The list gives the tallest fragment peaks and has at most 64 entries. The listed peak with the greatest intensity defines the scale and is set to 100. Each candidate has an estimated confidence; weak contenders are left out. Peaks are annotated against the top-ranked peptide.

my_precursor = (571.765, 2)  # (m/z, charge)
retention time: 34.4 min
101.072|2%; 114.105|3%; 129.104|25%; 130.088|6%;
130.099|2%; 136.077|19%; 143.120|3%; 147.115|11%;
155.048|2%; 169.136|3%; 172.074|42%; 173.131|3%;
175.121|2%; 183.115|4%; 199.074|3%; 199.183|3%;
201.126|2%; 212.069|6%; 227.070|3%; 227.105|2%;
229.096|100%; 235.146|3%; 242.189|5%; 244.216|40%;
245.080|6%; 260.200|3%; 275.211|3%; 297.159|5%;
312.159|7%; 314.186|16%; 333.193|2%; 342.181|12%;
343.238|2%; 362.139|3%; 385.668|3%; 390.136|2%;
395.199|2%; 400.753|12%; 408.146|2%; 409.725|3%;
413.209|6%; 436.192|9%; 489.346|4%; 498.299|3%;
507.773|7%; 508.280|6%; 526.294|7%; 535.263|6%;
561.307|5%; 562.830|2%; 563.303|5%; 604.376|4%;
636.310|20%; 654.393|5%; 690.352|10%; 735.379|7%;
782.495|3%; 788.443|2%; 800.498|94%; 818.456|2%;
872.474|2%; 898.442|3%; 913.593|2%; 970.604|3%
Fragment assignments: 147.115 is y1 | 436.192 is y3 | 535.263 is y4 | 636.310 is y5 | 735.379 is y6 | 898.442 is y7 | 245.080 is b2 | 408.146 is b3 | 129.104 is y1-18 | 130.088 is y1-17 | 227.070 is b2-18 | 390.136 is b3-18 | 136.077 is Y immonium
Peptide call: EDYVTVC(+57.02)EK (confidence 99%)
Elemental formula: C48H75N11O19S
Monoisotopic mass: 1141.4961 Da
Cleavages seen: 6 of 8
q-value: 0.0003
Protein: Dihydroorotate dehydrogenase (pyrD, A0AAW9K2G5)
Species: Carnobacterium maltaromaticum
Order not shown by the fragments: E1-D2, C7-E8
Likely interfering peptide: NGGIPVDTLKK (2+), giving 172.074 is b2 | 229.096 is b3 | 275.211 is y2 | 342.181 is b4 | 489.346 is y4 | 604.376 is y5 | 800.498 is y7 | 970.604 is y9

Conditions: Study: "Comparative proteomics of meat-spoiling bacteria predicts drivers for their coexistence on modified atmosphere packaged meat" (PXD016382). Cleavage enzyme: trypsin. Fragmentation was carried out by HCD, with Q Exactive HF-X as the instrument.